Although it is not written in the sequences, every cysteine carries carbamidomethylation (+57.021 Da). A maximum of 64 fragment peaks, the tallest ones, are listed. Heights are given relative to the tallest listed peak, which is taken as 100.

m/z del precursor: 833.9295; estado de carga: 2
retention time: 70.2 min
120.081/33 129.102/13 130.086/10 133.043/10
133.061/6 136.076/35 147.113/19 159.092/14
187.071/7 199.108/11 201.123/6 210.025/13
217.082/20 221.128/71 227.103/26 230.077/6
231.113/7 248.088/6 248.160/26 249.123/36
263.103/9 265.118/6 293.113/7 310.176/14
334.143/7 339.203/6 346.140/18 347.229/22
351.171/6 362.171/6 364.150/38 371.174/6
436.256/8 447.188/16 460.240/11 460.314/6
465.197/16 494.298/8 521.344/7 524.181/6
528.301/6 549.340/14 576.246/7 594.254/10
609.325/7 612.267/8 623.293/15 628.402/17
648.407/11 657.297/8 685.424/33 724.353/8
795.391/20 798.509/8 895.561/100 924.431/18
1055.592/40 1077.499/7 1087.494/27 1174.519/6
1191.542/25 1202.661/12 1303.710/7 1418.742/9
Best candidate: no confident match
Measured neutral mass: 1665.844 Da

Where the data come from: The sample was prepared from Porites lobata. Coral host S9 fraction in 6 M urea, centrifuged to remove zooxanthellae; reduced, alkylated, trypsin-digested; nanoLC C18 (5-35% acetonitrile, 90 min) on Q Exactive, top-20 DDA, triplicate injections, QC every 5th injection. Sample conditions: material: coral fragment; extract: host S9 post-mitochondrial protein fraction, tryptic digest. Proteolysis was carried out with trypsin. How were the spectra acquired? On Q Exactive, using HCD.